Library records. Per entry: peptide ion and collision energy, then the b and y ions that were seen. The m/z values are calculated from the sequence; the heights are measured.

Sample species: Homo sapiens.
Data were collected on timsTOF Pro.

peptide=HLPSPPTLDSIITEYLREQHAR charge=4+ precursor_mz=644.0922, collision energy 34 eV
mz:251.150, h:54, annotation:b2; mz:435.235, h:79, annotation:b4; mz:511.274, h:62, annotation:y4; mz:532.288, h:37, annotation:b5; mz:601.307, h:56, annotation:y9++; mz:651.831, h:73, annotation:y10++; mz:708.373, h:70, annotation:y11++; mz:730.388, h:27, annotation:b7; mz:764.915, h:100, annotation:y12++; mz:808.431, h:50, annotation:y13++;
mz:865.945, h:42, annotation:y14++; mz:922.487, h:47, annotation:y15++; mz:973.010, h:44, annotation:y16++; mz:1021.537, h:40, annotation:y17++; mz:1045.531, h:6, annotation:b10

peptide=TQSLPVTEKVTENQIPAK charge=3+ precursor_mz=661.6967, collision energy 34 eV
mz:315.203, h:83, annotation:y3; mz:317.146, h:61, annotation:b3; mz:428.287, h:74, annotation:y4; mz:556.345, h:79, annotation:y5; mz:679.370, h:61, annotation:y12++; mz:728.904, h:65, annotation:y13++; mz:777.430, h:84, annotation:y14++; mz:799.431, h:10, annotation:y7; mz:833.972, h:100, annotation:y15++; mz:877.488, h:88, annotation:y16++;
mz:883.470, h:53, annotation:b16++; mz:900.479, h:39, annotation:y8; mz:999.547, h:62, annotation:y9; mz:1256.684, h:46, annotation:y11; mz:1357.732, h:93, annotation:y12

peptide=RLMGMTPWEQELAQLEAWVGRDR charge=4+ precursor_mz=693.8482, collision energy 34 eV
mz:458.254, h:74, annotation:b4; mz:551.762, h:30, annotation:b9++; mz:589.295, h:95, annotation:b5; mz:615.792, h:42, annotation:b10++; mz:650.841, h:30, annotation:y11++; mz:690.343, h:73, annotation:b6; mz:707.383, h:100, annotation:y12++; mz:771.905, h:41, annotation:y13++; mz:835.934, h:39, annotation:y14++; mz:900.455, h:35, annotation:y15++;
mz:973.475, h:31, annotation:b8; mz:993.495, h:27, annotation:y16++; mz:1042.021, h:36, annotation:y17++; mz:1102.517, h:21, annotation:b9

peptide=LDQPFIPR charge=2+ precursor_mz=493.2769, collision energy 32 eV
mz:272.172, h:24, annotation:y2; mz:357.177, h:26, annotation:b3; mz:385.256, h:26, annotation:y3; mz:532.324, h:100, annotation:y4; mz:629.377, h:93, annotation:y5; mz:757.436, h:32, annotation:y6; mz:872.462, h:29, annotation:y7

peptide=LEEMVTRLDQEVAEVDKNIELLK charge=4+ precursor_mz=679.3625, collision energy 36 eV
mz:372.177, h:72, annotation:b3; mz:373.281, h:64, annotation:y3; mz:502.324, h:58, annotation:y4; mz:608.306, h:78, annotation:b10++; mz:636.364, h:100, annotation:y11++; mz:685.898, h:66, annotation:y12++; mz:703.333, h:69, annotation:b6; mz:729.451, h:75, annotation:y6; mz:857.545, h:30, annotation:y7; mz:972.572, h:78, annotation:y8;
mz:1106.613, h:78, annotation:y19++; mz:1172.133, h:38, annotation:y20++; mz:1271.721, h:16, annotation:y11

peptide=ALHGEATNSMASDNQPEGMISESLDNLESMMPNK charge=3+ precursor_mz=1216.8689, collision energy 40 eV
mz:358.208, h:33, annotation:y3; mz:379.209, h:74, annotation:b4; mz:489.249, h:80, annotation:y4; mz:579.289, h:30, annotation:b6; mz:707.321, h:59, annotation:y6; mz:764.328, h:41, annotation:b15++; mz:836.364, h:7, annotation:y7; mz:881.411, h:45, annotation:b9; mz:1061.479, h:100, annotation:y19++; mz:1071.465, h:61, annotation:b21++;
mz:1125.508, h:34, annotation:y20++; mz:1179.502, h:48, annotation:b23++; mz:1236.044, h:40, annotation:b24++; mz:1285.548, h:37, annotation:b13; mz:1293.558, h:32, annotation:b25++; mz:1594.709, h:38, annotation:y14

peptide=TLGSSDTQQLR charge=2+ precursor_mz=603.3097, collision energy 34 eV
mz:272.160, h:42, annotation:b3; mz:288.203, h:25, annotation:y2; mz:544.320, h:70, annotation:y4; mz:645.368, h:100, annotation:y5; mz:760.395, h:43, annotation:y6; mz:847.427, h:48, annotation:y7; mz:934.459, h:45, annotation:y8; mz:991.480, h:56, annotation:y9; mz:1104.564, h:18, annotation:y10

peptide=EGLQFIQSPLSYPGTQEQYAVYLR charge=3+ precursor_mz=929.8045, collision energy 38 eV
mz:392.721, h:74, annotation:y6++; mz:428.214, h:52, annotation:b4; mz:451.266, h:64, annotation:y3; mz:550.335, h:56, annotation:y4; mz:575.282, h:62, annotation:b5; mz:585.301, h:68, annotation:y9++; mz:621.372, h:50, annotation:y5; mz:635.825, h:34, annotation:y10++; mz:688.366, h:88, annotation:b6; mz:712.862, h:100, annotation:y12++;
mz:784.435, h:27, annotation:y6; mz:794.394, h:80, annotation:y13++; mz:816.425, h:62, annotation:b7; mz:903.457, h:36, annotation:b8; mz:912.494, h:38, annotation:y7; mz:942.978, h:34, annotation:y16++; mz:986.494, h:69, annotation:y17++; mz:1041.536, h:37, annotation:y8; mz:1050.523, h:36, annotation:y18++; mz:1113.594, h:33, annotation:b10;
mz:1169.595, h:41, annotation:y9; mz:1180.600, h:46, annotation:y20++; mz:1200.626, h:21, annotation:b11; mz:1244.629, h:50, annotation:y21++; mz:1270.643, h:54, annotation:y10; mz:1329.682, h:56, annotation:y23++; mz:1424.717, h:34, annotation:y12

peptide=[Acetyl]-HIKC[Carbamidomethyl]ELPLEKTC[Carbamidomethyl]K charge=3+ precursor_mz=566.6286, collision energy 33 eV
mz:517.279, h:62, annotation:b8++; mz:581.286, h:45, annotation:b4; mz:639.315, h:46, annotation:y10++; mz:665.329, h:63, annotation:y5; mz:696.371, h:50, annotation:b11++; mz:776.387, h:100, annotation:b12++; mz:778.413, h:65, annotation:y6; mz:823.413, h:62, annotation:b6; mz:875.466, h:58, annotation:y7

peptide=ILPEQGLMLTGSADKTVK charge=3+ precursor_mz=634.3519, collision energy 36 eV
mz:347.229, h:59, annotation:y3; mz:590.351, h:45, annotation:y5; mz:638.351, h:34, annotation:b6; mz:661.388, h:46, annotation:y6; mz:724.893, h:100, annotation:y14++; mz:748.420, h:28, annotation:y7; mz:805.441, h:44, annotation:y8; mz:837.940, h:30, annotation:y16++; mz:906.489, h:63, annotation:y9; mz:1019.573, h:22, annotation:y10;
mz:1150.614, h:37, annotation:y11; mz:1320.719, h:37, annotation:y13

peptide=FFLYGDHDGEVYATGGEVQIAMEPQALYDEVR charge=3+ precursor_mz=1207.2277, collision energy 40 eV
mz:408.228, h:60, annotation:b3; mz:518.257, h:66, annotation:y4; mz:545.780, h:93, annotation:y9++; mz:571.292, h:93, annotation:b4; mz:681.320, h:41, annotation:y5; mz:767.882, h:100, annotation:y13++; mz:794.404, h:34, annotation:y6; mz:865.441, h:60, annotation:y7; mz:881.446, h:60, annotation:y15++; mz:929.900, h:62, annotation:b17++;
mz:1043.463, h:68, annotation:b19++; mz:1090.553, h:73, annotation:y9; mz:1100.005, h:97, annotation:b20++; mz:1135.524, h:54, annotation:b21++; mz:1201.044, h:63, annotation:b22++; mz:1219.595, h:51, annotation:y10; mz:1265.565, h:66, annotation:b23++; mz:1280.558, h:31, annotation:b11; mz:1350.636, h:40, annotation:y11; mz:1421.673, h:29, annotation:y12

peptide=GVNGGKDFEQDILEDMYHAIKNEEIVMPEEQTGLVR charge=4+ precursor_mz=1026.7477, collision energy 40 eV
mz:444.293, h:36, annotation:y4; mz:514.772, h:40, annotation:y9++; mz:580.292, h:60, annotation:y10++; mz:673.399, h:37, annotation:y6; mz:802.442, h:38, annotation:y7; mz:931.484, h:70, annotation:y8; mz:1028.537, h:43, annotation:y9; mz:1028.541, h:100, annotation:y18++; mz:1117.015, h:46, annotation:b20++; mz:1159.578, h:6, annotation:y10;
mz:1258.646, h:64, annotation:y11

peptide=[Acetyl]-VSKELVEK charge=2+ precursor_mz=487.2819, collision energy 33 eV
mz:229.118, h:100, annotation:b2; mz:357.213, h:65, annotation:b3; mz:486.256, h:48, annotation:b4; mz:488.308, h:35, annotation:y4; mz:599.340, h:49, annotation:b5; mz:745.445, h:81, annotation:y6